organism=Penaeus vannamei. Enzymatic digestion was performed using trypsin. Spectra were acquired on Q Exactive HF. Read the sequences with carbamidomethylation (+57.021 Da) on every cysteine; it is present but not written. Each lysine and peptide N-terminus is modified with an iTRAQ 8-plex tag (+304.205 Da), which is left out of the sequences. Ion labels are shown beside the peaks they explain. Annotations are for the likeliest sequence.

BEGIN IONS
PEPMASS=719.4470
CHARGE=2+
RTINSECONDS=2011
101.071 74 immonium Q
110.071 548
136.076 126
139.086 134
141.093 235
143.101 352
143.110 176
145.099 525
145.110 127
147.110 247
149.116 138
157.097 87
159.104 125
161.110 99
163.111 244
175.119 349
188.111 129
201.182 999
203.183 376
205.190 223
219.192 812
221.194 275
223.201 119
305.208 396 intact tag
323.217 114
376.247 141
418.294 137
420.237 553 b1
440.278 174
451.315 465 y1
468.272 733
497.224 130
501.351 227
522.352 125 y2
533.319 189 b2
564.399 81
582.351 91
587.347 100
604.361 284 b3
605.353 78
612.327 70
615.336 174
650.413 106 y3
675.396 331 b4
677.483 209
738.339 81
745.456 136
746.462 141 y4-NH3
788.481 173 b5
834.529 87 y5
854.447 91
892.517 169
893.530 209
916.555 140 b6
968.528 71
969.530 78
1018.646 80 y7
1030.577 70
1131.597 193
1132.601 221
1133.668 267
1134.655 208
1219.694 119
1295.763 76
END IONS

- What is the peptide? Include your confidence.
  DLAAIQAK (99%)

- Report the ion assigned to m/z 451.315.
  The signal at m/z 451.315 is annotated y1: the last residue (K), charge 1+.